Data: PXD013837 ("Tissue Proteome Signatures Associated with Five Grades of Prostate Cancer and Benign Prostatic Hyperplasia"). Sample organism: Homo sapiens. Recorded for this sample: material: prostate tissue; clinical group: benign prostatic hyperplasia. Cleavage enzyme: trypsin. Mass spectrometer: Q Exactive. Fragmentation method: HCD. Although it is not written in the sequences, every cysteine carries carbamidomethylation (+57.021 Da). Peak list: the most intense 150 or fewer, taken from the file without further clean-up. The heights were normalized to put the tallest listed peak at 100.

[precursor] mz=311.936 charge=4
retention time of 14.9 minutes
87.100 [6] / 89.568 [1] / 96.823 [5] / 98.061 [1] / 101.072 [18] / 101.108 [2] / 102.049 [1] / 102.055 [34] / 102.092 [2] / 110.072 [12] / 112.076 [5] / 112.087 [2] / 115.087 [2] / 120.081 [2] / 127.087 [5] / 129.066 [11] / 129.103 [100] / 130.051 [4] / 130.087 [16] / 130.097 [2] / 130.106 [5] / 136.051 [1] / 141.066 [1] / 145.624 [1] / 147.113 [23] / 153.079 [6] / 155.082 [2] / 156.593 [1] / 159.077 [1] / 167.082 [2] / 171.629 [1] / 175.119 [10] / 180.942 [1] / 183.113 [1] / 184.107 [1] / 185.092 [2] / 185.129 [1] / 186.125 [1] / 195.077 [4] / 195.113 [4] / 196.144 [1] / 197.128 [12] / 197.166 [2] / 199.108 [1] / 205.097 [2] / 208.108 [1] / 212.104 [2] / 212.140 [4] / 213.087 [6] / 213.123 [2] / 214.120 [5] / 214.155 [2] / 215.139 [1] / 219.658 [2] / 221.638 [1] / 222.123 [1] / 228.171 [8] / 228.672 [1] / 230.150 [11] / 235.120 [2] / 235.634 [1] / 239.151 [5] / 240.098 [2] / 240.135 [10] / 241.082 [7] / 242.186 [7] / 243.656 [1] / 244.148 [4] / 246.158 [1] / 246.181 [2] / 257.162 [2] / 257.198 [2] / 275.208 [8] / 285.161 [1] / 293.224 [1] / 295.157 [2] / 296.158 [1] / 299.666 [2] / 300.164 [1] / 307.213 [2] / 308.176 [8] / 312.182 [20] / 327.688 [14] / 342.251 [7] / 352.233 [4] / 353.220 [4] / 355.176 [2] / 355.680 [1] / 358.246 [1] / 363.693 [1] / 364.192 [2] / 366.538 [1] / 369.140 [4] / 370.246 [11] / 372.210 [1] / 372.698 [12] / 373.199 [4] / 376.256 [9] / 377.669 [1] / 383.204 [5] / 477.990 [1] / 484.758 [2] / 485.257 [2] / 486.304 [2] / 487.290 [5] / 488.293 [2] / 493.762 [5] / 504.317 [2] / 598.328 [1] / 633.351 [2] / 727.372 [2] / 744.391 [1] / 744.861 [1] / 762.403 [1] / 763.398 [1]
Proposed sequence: KKTQEEVAALK
Certainty: 75%
Not ruled out: none close
Neutral mass: 1243.715 Da
Peak labels: 147.113 (y1 +K); 257.198 (b2 +KK); 129.103 (b2++); 358.246 (b3 +T); 486.304 (b4 +Q); 243.656 (b4++); 308.176 (b5++ +E); 744.391 (b6 +E); 372.698 (b6++); 130.087 (y1-NH3); 242.186 (y2-H2O); 299.666 (b5-NH3++); 363.693 (b6-H2O++); 484.758 (b9-NH3++); 101.108 (a1); 101.072 (imm. Q); 102.055 (imm. E); 373.199 (b6++ M+1); 485.257 (b9-NH3++ M+1)